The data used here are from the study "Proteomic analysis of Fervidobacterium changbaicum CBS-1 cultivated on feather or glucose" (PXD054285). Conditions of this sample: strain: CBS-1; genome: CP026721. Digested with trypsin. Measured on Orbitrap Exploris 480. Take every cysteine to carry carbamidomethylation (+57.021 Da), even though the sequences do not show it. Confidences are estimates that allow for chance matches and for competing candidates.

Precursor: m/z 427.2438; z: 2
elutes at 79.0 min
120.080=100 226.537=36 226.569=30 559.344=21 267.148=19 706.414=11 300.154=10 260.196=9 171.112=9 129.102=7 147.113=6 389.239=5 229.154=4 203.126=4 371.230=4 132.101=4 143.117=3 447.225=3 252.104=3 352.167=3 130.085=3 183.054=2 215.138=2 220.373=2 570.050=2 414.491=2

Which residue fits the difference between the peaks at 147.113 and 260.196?
Gap 113.083: leucine or isoleucine (L/I), residue mass 113.084.

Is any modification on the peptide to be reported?
No, none to report.

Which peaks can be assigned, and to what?
y(1)	147.113
y(2)	260.196
y(3)	389.239
y(5)	559.344
y(6)	706.414
b(3)	352.167
y(1)-H2O	129.102
y(1)-NH3	130.085
y(3)-H2O	371.230
a(2)	267.148
internal GI-CO	143.117
internal GI	171.112
internal GIE	300.154
internal FGIE	447.225
immonium F	120.080

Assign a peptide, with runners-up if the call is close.
1) FFGIELK (99%)

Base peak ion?
The signal at m/z 120.080 corresponds to immonium F, namely the immonium ion of phenylalanine.

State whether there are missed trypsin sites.
No missed cleavages.

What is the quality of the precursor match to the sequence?
The calculated m/z comes out at 427.2445, for an error of -1.7 ppm.